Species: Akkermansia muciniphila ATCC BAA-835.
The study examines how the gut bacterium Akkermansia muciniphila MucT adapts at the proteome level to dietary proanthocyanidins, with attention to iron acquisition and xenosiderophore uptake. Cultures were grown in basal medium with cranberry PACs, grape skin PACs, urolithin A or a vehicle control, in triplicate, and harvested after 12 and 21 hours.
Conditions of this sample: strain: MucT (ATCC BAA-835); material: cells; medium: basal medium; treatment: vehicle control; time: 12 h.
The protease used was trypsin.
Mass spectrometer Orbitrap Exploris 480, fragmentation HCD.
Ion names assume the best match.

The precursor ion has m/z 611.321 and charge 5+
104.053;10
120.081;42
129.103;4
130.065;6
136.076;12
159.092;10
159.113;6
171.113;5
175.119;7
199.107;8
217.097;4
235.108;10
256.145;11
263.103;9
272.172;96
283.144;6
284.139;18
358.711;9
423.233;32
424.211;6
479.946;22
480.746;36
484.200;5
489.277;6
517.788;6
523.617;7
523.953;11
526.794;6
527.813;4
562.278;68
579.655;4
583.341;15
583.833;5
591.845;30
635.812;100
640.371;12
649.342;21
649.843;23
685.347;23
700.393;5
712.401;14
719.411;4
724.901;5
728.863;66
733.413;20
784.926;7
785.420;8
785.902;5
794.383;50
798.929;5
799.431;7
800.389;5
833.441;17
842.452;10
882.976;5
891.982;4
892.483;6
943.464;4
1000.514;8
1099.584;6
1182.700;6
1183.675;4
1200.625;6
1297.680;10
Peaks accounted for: 175.119 (y1 +R), 358.711 (y7²⁺), 423.233 (y8²⁺ +E), 480.746 (y9²⁺ +D), 562.278 (y10²⁺ +Y), 635.812 (y11²⁺ +F), 424.211 (y11³⁺), 685.347 (y12²⁺ +V), 728.863 (y13²⁺ +S), 794.383 (y14²⁺ +M), 712.401 (b6), 527.813 (b9²⁺ +KTL), 591.845 (b10²⁺ +Q), 640.371 (b11²⁺ +P), 733.413 (b12²⁺ +W), 489.277 (b12³⁺), 798.929 (b13²⁺ +M), 842.452 (b14²⁺ +S), 891.982 (b15²⁺ +V), 943.464 (y9-NH3), 724.901 (b12-NH3²⁺), 833.441 (b14-H2O²⁺), 882.976 (b15-H2O²⁺), 171.113 (AV internal), 256.145 (PW-CO internal), 284.139 (PW internal), 104.053 (M immonium), 120.081 (F immonium), 136.076 (Y immonium), 159.092 (W immonium), 799.431 (b13²⁺+i), 892.483 (b15²⁺+i)
Peptide call: IAREIEKTLQPWMSVFYDETGAVGRR
Conf.: high
Theoretical neutral mass: 3051.5600 Da
Explained intensity: 65%
Backbone bonds with an ion: 13 of 25
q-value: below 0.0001
Protein: glycine--tRNA ligase (Amuc_1774, B2UMN6)
Order not fixed by the main ion series: I1-E6, K7-L9, T20-R25